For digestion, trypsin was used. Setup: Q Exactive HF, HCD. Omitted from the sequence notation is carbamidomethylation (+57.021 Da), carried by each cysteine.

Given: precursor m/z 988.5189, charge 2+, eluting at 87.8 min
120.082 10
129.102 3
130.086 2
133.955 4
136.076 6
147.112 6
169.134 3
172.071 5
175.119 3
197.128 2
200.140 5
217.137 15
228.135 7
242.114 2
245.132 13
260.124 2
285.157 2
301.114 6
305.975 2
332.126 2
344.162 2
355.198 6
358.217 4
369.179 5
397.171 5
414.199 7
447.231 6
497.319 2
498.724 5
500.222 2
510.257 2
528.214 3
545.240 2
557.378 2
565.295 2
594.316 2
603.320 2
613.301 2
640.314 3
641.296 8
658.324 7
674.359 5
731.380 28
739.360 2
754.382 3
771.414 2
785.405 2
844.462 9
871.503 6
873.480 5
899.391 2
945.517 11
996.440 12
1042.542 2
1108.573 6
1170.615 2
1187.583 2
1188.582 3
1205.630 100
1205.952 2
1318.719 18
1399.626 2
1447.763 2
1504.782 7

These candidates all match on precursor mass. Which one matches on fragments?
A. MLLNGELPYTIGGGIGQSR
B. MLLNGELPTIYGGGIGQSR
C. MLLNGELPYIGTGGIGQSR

Answer: A

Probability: 0.99
Labelled peaks: imm. Y at 136.076, int. NG at 172.071, y1 at 175.119, int. LN-CO at 200.140, a2 at 217.137, int. LN at 228.135, b2 at 245.132, int. LNG at 285.157, int. NGE at 301.114, b3 at 358.217, int. LNGE at 414.199, y4 at 447.231, y12-H2O 2+ at 594.316, y12 2+ at 603.320, b6-H2O at 640.314, b6-NH3 at 641.296, b6 at 658.324, y7 at 674.359, y8 at 731.380, b7-NH3 at 754.382, b7 at 771.414, y9 at 844.462, y10 at 945.517, y11 at 1108.573, y12 at 1205.630, y13 at 1318.719, y14 at 1447.763, y15 at 1504.782